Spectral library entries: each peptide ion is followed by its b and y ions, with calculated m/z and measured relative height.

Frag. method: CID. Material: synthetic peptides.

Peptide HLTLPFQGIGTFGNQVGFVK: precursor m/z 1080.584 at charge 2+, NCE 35
> 352.20 (rel. int. 9) b3
> 393.25 (rel. int. 3) y3
> 450.27 (rel. int. 15) y4
> 465.28 (rel. int. 21) b4
> 549.34 (rel. int. 7) y5
> 562.33 (rel. int. 1) b5
> 656.86 (rel. int. 1) b12 2+
> 662.36 (rel. int. 1) y13 2+
> 677.40 (rel. int. 3) y6
> 685.37 (rel. int. 2) b13 2+
> 709.40 (rel. int. 7) b6
> 726.39 (rel. int. 3) y14 2+
> 791.44 (rel. int. 7) y7
> 799.92 (rel. int. 2) y15 2+
> 806.42 (rel. int. 5) b15 2+
> 837.46 (rel. int. 16) b7
> 848.46 (rel. int. 49) y8
> 855.95 (rel. int. 2) b16 2+
> 884.46 (rel. int. 4) b17 2+
> 894.48 (rel. int. 9) b8
> 904.99 (rel. int. 10) y17 2+
> 955.51 (rel. int. 7) y18 2+
> 958.00 (rel. int. 10) b18 2+
> 995.53 (rel. int. 21) y9
> 1007.57 (rel. int. 41) b9
> 1012.05 (rel. int. 9) y19 2+
> 1064.59 (rel. int. 11) b10
> 1096.58 (rel. int. 9) y10
> 1153.60 (rel. int. 54) y11
> 1165.64 (rel. int. 9) b11
> 1266.68 (rel. int. 11) y12
> 1312.70 (rel. int. 11) b12
> 1323.71 (rel. int. 41) y13
> 1369.73 (rel. int. 4) b13
> 1451.76 (rel. int. 8) y14
> 1483.77 (rel. int. 4) b14
> 1598.83 (rel. int. 5) y15
> 1611.83 (rel. int. 8) b15
> 1695.89 (rel. int. 100) y16
> 1710.90 (rel. int. 11) b16
> 1767.92 (rel. int. 2) b17
> 1808.97 (rel. int. 11) y17
> 1910.02 (rel. int. 23) y18
> 1914.99 (rel. int. 3) b18

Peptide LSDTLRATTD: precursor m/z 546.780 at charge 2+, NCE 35
> 201.12 (rel. int. 16) b2
> 235.09 (rel. int. 39) y2
> 316.15 (rel. int. 8) b3
> 336.14 (rel. int. 6) y3
> 389.21 (rel. int. 6) y7 2+
> 407.18 (rel. int. 11) y4
> 417.20 (rel. int. 20) b4
> 429.74 (rel. int. 9) b8 2+
> 446.72 (rel. int. 5) y8 2+
> 480.26 (rel. int. 56) b9 2+
> 490.24 (rel. int. 18) y9 2+
> 530.28 (rel. int. 20) b5
> 563.28 (rel. int. 52) y5
> 676.36 (rel. int. 32) y6
> 686.38 (rel. int. 30) b6
> 757.42 (rel. int. 26) b7
> 777.41 (rel. int. 29) y7
> 858.47 (rel. int. 100) b8
> 892.44 (rel. int. 83) y8
> 959.52 (rel. int. 8) b9
> 979.47 (rel. int. 22) y9

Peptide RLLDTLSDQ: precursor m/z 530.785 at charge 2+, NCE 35
> 262.10 (rel. int. 30) y2
> 270.19 (rel. int. 3) b2
> 349.14 (rel. int. 44) y3
> 356.72 (rel. int. 5) b6 2+
> 383.28 (rel. int. 17) b3
> 400.24 (rel. int. 4) b7 2+
> 457.75 (rel. int. 12) b8 2+
> 462.22 (rel. int. 12) y4
> 498.30 (rel. int. 19) b4
> 563.27 (rel. int. 10) y5
> 599.35 (rel. int. 21) b5
> 678.29 (rel. int. 11) y6
> 712.44 (rel. int. 100) b6
> 791.38 (rel. int. 3) y7
> 799.47 (rel. int. 55) b7
> 914.49 (rel. int. 56) b8

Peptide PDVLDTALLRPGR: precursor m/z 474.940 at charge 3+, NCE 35
> 213.09 (rel. int. 31) b2
> 312.16 (rel. int. 18) b3
> 329.19 (rel. int. 3) y3
> 356.23 (rel. int. 1) y6 2+
> 391.75 (rel. int. 3) y7 2+
> 425.24 (rel. int. 6) b4
> 442.28 (rel. int. 32) y8 2+
> 499.79 (rel. int. 40) y9 2+
> 540.27 (rel. int. 7) b5
> 547.81 (rel. int. 4) b10 2+
> 556.33 (rel. int. 65) y10 2+
> 605.87 (rel. int. 75) y11 2+
> 663.38 (rel. int. 100) y12 2+

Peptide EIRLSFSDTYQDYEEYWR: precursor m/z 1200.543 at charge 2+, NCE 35
> 399.24 (rel. int. 1) b3
> 524.26 (rel. int. 12) y3
> 525.27 (rel. int. 5) b9 2+
> 653.30 (rel. int. 17) y4
> 746.42 (rel. int. 1) b6
> 782.35 (rel. int. 3) y5
> 833.45 (rel. int. 4) b7
> 945.41 (rel. int. 100) y6
> 948.48 (rel. int. 69) b8
> 1049.53 (rel. int. 2) b9
> 1060.44 (rel. int. 7) y7
> 1079.48 (rel. int. 1) y16 2+
> 1136.02 (rel. int. 97) y17 2+
> 1188.50 (rel. int. 3) y8
> 1212.59 (rel. int. 2) b10
> 1340.65 (rel. int. 6) b11
> 1351.56 (rel. int. 5) y9
> 1452.61 (rel. int. 70) y10
> 1455.68 (rel. int. 56) b12
> 1567.63 (rel. int. 4) y11
> 1618.74 (rel. int. 3) b13
> 1654.67 (rel. int. 3) y12
> 1747.78 (rel. int. 8) b14
> 1801.73 (rel. int. 3) y13
> 1876.82 (rel. int. 6) b15
> 1888.77 (rel. int. 4) y14

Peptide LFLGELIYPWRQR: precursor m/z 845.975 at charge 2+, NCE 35
> 261.16 (rel. int. 12) b2
> 303.18 (rel. int. 16) y2
> 374.24 (rel. int. 8) b3
> 431.27 (rel. int. 4) b4
> 453.24 (rel. int. 12) y6 2+
> 459.28 (rel. int. 10) y3
> 509.78 (rel. int. 10) y7 2+
> 560.31 (rel. int. 28) b5
> 566.32 (rel. int. 100) y8 2+
> 630.85 (rel. int. 8) y9 2+
> 645.36 (rel. int. 26) y4
> 659.36 (rel. int. 32) y10 2+
> 673.39 (rel. int. 48) b6
> 694.89 (rel. int. 2) b11 2+
> 715.90 (rel. int. 70) y11 2+
> 742.41 (rel. int. 92) y5
> 758.92 (rel. int. 16) b12 2+
> 786.48 (rel. int. 22) b7
> 789.43 (rel. int. 36) y12 2+
> 905.47 (rel. int. 56) y6
> 949.54 (rel. int. 12) b8
> 1018.56 (rel. int. 24) y7
> 1131.64 (rel. int. 12) y8
> 1317.71 (rel. int. 10) y10
> 1388.77 (rel. int. 24) b11
> 1430.79 (rel. int. 2) y11
> 1516.83 (rel. int. 44) b12

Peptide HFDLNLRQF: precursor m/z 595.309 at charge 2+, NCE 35
> 257.13 (rel. int. 23) b4 2+
> 285.13 (rel. int. 49) b2
> 294.14 (rel. int. 1) y2
> 400.16 (rel. int. 13) b3
> 448.74 (rel. int. 7) b7 2+
> 450.25 (rel. int. 10) y3
> 453.25 (rel. int. 4) y7 2+
> 513.25 (rel. int. 33) b4
> 526.78 (rel. int. 4) y8 2+
> 563.33 (rel. int. 8) y4
> 627.29 (rel. int. 5) b5
> 677.37 (rel. int. 19) y5
> 740.37 (rel. int. 6) b6
> 790.46 (rel. int. 33) y6
> 896.47 (rel. int. 6) b7
> 905.48 (rel. int. 100) y7
> 1052.55 (rel. int. 45) y8

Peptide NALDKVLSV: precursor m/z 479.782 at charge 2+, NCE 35
> 186.09 (rel. int. 27) b2
> 205.12 (rel. int. 35) y2
> 299.17 (rel. int. 41) b3
> 318.20 (rel. int. 8) y3
> 387.24 (rel. int. 3) y7 2+
> 414.20 (rel. int. 8) b4
> 417.27 (rel. int. 3) y4
> 421.24 (rel. int. 11) b8 2+
> 422.76 (rel. int. 5) y8 2+
> 542.29 (rel. int. 3) b5
> 545.37 (rel. int. 10) y5
> 641.36 (rel. int. 12) b6
> 660.39 (rel. int. 94) y6
> 754.45 (rel. int. 58) b7
> 773.48 (rel. int. 100) y7
> 841.48 (rel. int. 20) b8
> 844.51 (rel. int. 1) y8

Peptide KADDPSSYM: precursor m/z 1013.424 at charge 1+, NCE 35
> 313.12 (rel. int. 2) y2
> 315.17 (rel. int. 3) b3
> 400.15 (rel. int. 3) y3
> 430.19 (rel. int. 47) b4
> 487.19 (rel. int. 2) y4
> 527.25 (rel. int. 1) b5
> 584.24 (rel. int. 100) y5
> 614.28 (rel. int. 5) b6
> 699.27 (rel. int. 11) y6
> 701.31 (rel. int. 17) b7
> 864.37 (rel. int. 68) b8
> 885.33 (rel. int. 3) y8

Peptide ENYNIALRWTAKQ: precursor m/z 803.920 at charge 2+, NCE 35
> 244.09 (rel. int. 3) b2
> 275.17 (rel. int. 12) y2
> 346.21 (rel. int. 12) y3
> 447.26 (rel. int. 9) y4
> 487.28 (rel. int. 9) y8 2+
> 521.20 (rel. int. 12) b4
> 543.82 (rel. int. 3) y9 2+
> 600.85 (rel. int. 12) y10 2+
> 631.32 (rel. int. 6) b10 2+
> 633.34 (rel. int. 15) y5
> 634.28 (rel. int. 24) b5
> 666.84 (rel. int. 9) b11 2+
> 682.38 (rel. int. 32) y11 2+
> 705.32 (rel. int. 15) b6
> 730.89 (rel. int. 65) b12 2+
> 739.40 (rel. int. 59) y12 2+
> 789.44 (rel. int. 38) y6
> 818.40 (rel. int. 6) b7
> 902.52 (rel. int. 32) y7
> 973.56 (rel. int. 85) y8
> 974.51 (rel. int. 100) b8
> 1086.64 (rel. int. 18) y9
> 1160.58 (rel. int. 29) b9
> 1200.68 (rel. int. 15) y10
> 1261.63 (rel. int. 68) b10
> 1332.67 (rel. int. 85) b11
> 1460.76 (rel. int. 9) b12

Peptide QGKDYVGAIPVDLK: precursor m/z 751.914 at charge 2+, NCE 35
> 260.20 (rel. int. 36) y2
> 375.22 (rel. int. 7) y3
> 571.34 (rel. int. 100) y5
> 592.27 (rel. int. 14) b5
> 622.32 (rel. int. 14) b12 2+
> 659.37 (rel. int. 29) y12 2+
> 678.86 (rel. int. 29) b13 2+
> 684.43 (rel. int. 21) y6
> 687.89 (rel. int. 36) y13 2+
> 691.34 (rel. int. 14) b6
> 812.49 (rel. int. 57) y8
> 819.40 (rel. int. 7) b8
> 911.56 (rel. int. 21) y9
> 932.48 (rel. int. 43) b9
> 1074.62 (rel. int. 21) y10
> 1189.65 (rel. int. 14) y11
> 1243.63 (rel. int. 43) b12
> 1356.72 (rel. int. 7) b13